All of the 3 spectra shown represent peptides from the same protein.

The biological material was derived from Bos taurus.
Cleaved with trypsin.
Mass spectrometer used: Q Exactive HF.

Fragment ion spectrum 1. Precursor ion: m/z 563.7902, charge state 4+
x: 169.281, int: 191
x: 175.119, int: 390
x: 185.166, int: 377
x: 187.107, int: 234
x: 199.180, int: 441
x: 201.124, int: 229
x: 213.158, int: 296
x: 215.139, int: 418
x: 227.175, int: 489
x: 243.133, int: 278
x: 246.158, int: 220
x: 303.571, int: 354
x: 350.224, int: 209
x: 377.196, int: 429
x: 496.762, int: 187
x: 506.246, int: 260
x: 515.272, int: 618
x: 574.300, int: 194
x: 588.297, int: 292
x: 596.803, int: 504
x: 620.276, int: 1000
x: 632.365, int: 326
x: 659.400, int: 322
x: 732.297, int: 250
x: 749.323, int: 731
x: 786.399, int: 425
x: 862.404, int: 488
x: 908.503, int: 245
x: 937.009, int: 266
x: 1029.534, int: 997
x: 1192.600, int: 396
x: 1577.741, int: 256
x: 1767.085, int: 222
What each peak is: {"y1+": 175.119, "internal VL-CO": 185.166, "internal VL": 213.158, "internal LE-CO": 215.139, "internal LE": 243.133, "y2+": 246.158, "y3+": 377.196, "y4+": 506.246, "b8++": 515.272, "b9-NH3++": 588.297, "b9++": 596.803, "y5+": 620.276, "y6-NH3+": 732.297, "y6+": 749.323, "y7+": 862.404, "b8+": 1029.534, "b9+": 1192.600}
Interpretation: QLRPLYEEYVVLENEMAR
Conf.: 99%

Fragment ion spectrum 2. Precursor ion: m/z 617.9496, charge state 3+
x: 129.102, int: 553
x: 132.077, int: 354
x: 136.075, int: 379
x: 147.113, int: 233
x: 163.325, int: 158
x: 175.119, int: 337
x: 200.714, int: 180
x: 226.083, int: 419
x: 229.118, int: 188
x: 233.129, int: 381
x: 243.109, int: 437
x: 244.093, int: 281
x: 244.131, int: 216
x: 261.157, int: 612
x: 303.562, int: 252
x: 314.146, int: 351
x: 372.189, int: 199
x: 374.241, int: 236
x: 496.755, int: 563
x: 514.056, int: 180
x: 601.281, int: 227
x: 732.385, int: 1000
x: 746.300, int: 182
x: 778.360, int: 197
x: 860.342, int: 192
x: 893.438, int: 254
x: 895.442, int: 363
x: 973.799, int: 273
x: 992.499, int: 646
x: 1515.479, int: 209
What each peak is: {"y1-H2O+": 129.102, "Y immonium": 136.075, "y1+": 147.113, "b2-NH3+": 226.083, "internal DL": 229.118, "b2+": 243.109, "internal EN": 244.093, "y2-NH3+": 244.131, "y2+": 261.157, "b3+": 314.146, "y3+": 374.241, "y9++": 496.755, "y7+": 732.385, "b7+": 746.300, "b8+": 860.342, "y8+": 895.442, "y9+": 992.499}
Interpretation: NQASSEENPYGSVDLNK
Conf.: 99%

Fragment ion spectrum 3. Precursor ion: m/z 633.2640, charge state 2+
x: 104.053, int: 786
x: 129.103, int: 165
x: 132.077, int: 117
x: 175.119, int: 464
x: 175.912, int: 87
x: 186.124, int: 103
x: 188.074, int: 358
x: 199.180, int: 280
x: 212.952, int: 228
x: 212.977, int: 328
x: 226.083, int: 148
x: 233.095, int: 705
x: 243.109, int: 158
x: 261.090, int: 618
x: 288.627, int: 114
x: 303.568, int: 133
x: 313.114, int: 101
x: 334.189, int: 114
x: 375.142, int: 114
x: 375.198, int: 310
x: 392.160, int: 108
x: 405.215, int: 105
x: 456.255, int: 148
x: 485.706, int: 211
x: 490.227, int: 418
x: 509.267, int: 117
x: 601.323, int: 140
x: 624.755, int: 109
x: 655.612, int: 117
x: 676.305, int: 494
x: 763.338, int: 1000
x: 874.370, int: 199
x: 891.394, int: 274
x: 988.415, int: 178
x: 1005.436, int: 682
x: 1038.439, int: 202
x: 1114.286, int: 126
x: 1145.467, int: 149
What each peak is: {"M immonium": 104.053, "y1+": 175.119, "a2+": 233.095, "internal NQ": 243.109, "b2+": 261.090, "y3+": 375.198, "y4+": 490.227, "parent-NH3++": 624.755, "y5+": 676.305, "y6+": 763.338, "y7-NH3+": 874.370, "y7+": 891.394, "y8-NH3+": 988.415, "y8+": 1005.436}
Interpretation: MENQSWDAER
Conf.: 99%

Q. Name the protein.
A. Angiotensin-converting enzyme 2 (ACE2, Q58DD0).

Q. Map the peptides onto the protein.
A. QLRPLYEEYVVLENEMAR (174-191), MENQSWDAER (296-305), NQASSEENPYGSVDLNK (771-787).

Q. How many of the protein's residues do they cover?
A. Sequence coverage is 6% (45 of 804 residues).